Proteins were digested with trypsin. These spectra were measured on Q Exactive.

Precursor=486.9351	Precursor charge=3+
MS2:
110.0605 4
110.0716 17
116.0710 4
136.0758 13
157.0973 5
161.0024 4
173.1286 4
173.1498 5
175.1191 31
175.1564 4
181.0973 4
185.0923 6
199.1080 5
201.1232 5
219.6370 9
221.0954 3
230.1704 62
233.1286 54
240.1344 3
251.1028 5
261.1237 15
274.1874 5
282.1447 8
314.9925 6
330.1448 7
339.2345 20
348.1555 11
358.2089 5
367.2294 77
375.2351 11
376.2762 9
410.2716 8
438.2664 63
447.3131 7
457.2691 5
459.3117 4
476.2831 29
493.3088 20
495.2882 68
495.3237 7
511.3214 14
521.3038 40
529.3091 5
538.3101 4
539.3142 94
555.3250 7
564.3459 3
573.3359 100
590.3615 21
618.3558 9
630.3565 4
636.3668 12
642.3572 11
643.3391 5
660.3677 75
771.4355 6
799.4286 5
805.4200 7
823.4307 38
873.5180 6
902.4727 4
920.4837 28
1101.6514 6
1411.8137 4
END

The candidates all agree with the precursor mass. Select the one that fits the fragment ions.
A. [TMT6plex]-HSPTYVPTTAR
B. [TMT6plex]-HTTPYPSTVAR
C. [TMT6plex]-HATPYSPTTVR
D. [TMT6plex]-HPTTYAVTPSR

C - [TMT6plex]-HATPYSPTTVR. Matches (b and y ions) = 2 for A, 3 for B, 14 for C and 3 for D.

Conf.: 99%
Assignments: [(110.0716, "imm. H"), (136.0758, "imm. Y"), (157.0973, "internal SP-CO"), (173.1286, "internal TV-CO"), (175.1191, "y(1)"), (181.0973, "internal TP-H2O"), (185.0923, "internal SP"), (199.1080, "internal TP"), (201.1232, "internal TV"), (219.6370, "b(2) 2+"), (230.1704, "whole tag"), (233.1286, "internal PY-CO"), (251.1028, "internal YS"), (261.1237, "internal PY"), (274.1874, "y(2)"), (330.1448, "internal PYS-H2O"), (339.2345, "a(1)"), (348.1555, "internal PYS"), (358.2089, "y(3)-NH3"), (367.2294, "b(1)"), (375.2351, "y(3)"), (410.2716, "a(2)"), (438.2664, "b(2)"), (476.2831, "y(4)"), (511.3214, "a(3)"), (521.3038, "b(3)-H2O"), (539.3142, "b(3)"), (555.3250, "y(5)-H2O"), (573.3359, "y(5)"), (618.3558, "b(4)-H2O"), (636.3668, "b(4)"), (642.3572, "y(6)-H2O"), (643.3391, "y(6)-NH3"), (660.3677, "y(6)"), (771.4355, "a(5)"), (799.4286, "b(5)"), (805.4200, "y(7)-H2O"), (823.4307, "y(7)"), (902.4727, "y(8)-H2O"), (920.4837, "y(8)")]